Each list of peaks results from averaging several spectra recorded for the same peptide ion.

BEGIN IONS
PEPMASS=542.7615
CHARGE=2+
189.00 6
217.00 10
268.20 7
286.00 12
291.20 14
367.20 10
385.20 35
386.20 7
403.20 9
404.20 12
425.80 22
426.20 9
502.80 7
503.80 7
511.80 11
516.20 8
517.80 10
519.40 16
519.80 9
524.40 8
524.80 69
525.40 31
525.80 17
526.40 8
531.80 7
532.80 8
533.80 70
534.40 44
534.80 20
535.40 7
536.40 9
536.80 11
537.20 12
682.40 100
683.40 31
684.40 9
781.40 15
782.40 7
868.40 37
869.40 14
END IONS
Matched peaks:
291.20: y3 +SGK
404.20: y4 +I
519.40: y5 +D
682.40: y6 +Y
781.40: y7 +V
868.40: y8 +S
217.00: b2 +DT
403.20: b4 +SV
385.20: b4-H2O
189.00: a2
533.80: parent-H2O^2
683.40: y6 M+1
782.40: y7 M+1
869.40: y8 M+1
Peptide: DTSVYDISGK - 0.99
Mods: none
Cleavages seen: 6 of 9

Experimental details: organism=Danio rerio. MS/MS fragmentation: CID. Fragment masses are of low resolution, good to about 0.5 m/z.